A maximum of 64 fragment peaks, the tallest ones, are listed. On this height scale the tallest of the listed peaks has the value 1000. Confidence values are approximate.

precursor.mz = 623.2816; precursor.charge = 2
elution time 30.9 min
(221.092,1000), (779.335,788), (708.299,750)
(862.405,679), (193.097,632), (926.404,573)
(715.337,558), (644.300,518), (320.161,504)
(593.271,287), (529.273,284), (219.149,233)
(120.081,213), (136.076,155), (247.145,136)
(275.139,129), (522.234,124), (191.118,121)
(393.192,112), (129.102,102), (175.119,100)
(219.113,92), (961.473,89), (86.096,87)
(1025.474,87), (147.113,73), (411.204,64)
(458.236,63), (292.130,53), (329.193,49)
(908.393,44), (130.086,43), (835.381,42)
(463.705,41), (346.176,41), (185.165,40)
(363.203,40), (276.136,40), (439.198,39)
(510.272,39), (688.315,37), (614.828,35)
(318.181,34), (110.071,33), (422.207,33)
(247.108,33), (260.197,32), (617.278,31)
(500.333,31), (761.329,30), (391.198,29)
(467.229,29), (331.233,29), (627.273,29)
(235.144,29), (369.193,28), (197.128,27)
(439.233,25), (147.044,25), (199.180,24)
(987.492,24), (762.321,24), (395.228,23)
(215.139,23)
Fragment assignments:
y1	175.119
y3	393.192
y4	522.234
y5	593.271
y6	708.299
y7	779.335
y8	926.404
y8^2+	463.705
y9	1025.474
b2	221.092
b3	320.161
b4	467.229
y3-CH4SO	329.193
y4-CH4SO	458.236
y5-CH4SO	529.273
y6-CH4SO	644.300
y7-CH4SO	715.337
y7-H2O	761.329
y8-CH4SO	862.405
y8-H2O	908.393
y9-CH4SO	961.473
a2	193.097
a4	439.233
int(FA-CO)	191.118
int(FA)	219.113
int(VF-CO)	219.149
int(VF)	247.145
int(VFA)	318.181
imm. F	120.081
imm. Y	136.076
Candidates:
1. GYVFADAEAM[Oxidation]R [almost certain]
Theoretical neutral mass: 1244.5496 Da
Intensity explained: 86%
Cleavages seen: 8 of 10
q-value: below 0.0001
Neutral mass: 1244.549 Da

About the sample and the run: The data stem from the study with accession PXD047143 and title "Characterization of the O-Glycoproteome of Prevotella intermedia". Source organism: Prevotella intermedia ATCC 25611 = DSM 20706. Sample conditions: strain: ATCC 25611. Proteolytic enzyme: trypsin. Note that the instrument was Orbitrap Fusion Lumos.